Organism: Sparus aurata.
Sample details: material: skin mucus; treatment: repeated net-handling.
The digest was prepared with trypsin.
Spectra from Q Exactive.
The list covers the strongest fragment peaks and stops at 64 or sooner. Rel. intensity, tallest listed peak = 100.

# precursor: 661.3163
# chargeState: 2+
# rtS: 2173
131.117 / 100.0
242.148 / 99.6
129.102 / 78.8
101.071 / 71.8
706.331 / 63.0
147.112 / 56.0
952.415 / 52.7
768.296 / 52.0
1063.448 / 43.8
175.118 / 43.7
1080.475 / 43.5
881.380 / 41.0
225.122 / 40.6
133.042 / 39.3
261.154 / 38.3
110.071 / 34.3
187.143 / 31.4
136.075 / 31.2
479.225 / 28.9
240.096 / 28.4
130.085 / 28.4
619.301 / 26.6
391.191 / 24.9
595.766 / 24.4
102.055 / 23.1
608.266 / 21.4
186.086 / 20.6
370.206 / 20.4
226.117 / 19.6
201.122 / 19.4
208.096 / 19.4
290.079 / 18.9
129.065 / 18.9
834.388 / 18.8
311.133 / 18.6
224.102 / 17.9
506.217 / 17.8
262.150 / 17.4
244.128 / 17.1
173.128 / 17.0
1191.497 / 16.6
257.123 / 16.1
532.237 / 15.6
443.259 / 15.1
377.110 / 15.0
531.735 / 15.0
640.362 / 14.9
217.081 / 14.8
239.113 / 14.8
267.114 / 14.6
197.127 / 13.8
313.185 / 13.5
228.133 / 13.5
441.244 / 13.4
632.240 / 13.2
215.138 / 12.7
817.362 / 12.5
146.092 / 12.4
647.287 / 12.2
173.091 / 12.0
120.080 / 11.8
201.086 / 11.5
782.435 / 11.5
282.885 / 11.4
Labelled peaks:
- y1, 147.112
- y2, 261.154
- y4, 479.225
- y5, 608.266
- y6, 768.296
- y7, 881.380
- y8, 952.415
- y9, 1080.475
- b2, 242.148
- b3, 370.206
- b4, 441.244
- y1-H2O, 129.102
- y1-NH3, 130.085
- y2-NH3, 244.128
- y9-NH3, 1063.448
- y9-H2O^2, 531.735
- y10-NH3, 1191.497
- y10-H2O^2, 595.766
- b2-NH3, 225.122
- int(QAL), 313.185
- int(C(+57.02)ES), 377.110
- Q immonium, 101.071
- E immonium, 102.055
- C(cam) immonium, 133.042
- y9-H2O^2 13C, 532.237
Proposed peptide: LQQALC(+57.02)ESMNK
Confidence: 99%
PTMs: carbamidomethylation on C6
Molecular formula: C53H92N16O19S2
Theoretical neutral mass: 1320.6166 Da
Precursor error: +1.1 ppm
Share of listed intensity explained: 52%
Bonds covered: 8 of 10
Protein's organism: Sparus aurata
Observed mass: 1320.618 Da
Order taken from the database: L1-Q2, S8-M9